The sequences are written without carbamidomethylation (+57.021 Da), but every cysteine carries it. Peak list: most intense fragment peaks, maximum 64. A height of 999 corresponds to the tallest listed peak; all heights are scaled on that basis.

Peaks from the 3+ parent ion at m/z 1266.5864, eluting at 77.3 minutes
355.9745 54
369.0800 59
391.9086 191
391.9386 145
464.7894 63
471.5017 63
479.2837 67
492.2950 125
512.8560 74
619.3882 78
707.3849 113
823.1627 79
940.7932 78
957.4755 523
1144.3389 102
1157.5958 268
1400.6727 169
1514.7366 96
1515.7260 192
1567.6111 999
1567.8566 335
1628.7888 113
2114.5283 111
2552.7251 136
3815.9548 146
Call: STIDM[+15.9949]NNEISAAELFESSTNLNNESLSYQSGFLR
Confidence: 60%
Not ruled out: anything else - 40%
Peak identities: y8 at 957.4755; y10 at 1157.5958; y12 at 1400.6727; y4 at 492.2950; y6 at 707.3849; y13 at 1514.7366

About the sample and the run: The biological source of the sample is Schistosoma mansoni. Sample details: material: esophageal fragment; time: adult, 45 days after mouse infection. The digesting enzyme was trypsin.